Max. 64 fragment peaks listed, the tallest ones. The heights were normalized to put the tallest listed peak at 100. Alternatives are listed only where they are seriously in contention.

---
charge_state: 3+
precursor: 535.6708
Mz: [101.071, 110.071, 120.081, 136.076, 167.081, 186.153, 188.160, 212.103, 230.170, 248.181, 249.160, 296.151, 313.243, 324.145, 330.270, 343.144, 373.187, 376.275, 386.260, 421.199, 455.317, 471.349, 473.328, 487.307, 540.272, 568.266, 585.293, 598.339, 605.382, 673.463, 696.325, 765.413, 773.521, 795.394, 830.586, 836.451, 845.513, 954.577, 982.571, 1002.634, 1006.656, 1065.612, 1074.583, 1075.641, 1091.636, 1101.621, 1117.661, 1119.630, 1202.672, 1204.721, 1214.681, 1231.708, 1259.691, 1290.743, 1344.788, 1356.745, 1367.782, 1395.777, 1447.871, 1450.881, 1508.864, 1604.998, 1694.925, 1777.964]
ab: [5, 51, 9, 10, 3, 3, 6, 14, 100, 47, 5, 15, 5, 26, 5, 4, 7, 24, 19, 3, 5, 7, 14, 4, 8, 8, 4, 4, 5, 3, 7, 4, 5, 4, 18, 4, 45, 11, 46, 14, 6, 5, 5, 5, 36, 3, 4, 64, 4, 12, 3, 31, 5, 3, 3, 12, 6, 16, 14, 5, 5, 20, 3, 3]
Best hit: [TMT6plex]-IK[TMT6plex]EWVDK[TMT6plex]
Reliability: 40%
Neutral mass: 1603.991 Da
Annotated peaks: 230.170: tag ion; 376.275: y1; 1604.998: precursor

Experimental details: The sample under study is from Homo sapiens. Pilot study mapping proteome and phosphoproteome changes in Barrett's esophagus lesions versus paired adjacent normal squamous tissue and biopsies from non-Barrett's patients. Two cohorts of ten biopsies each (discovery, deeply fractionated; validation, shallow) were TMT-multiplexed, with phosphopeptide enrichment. Recorded for this sample: material: esophageal biopsy; multiplexed: Barrett's esophagus, paired adjacent normal and non-Barrett's control biopsies. Digestion was done with trypsin. The spectra were recorded on Q Exactive HF-X. The software merged each recognised isotope cluster into one peak at charge 1.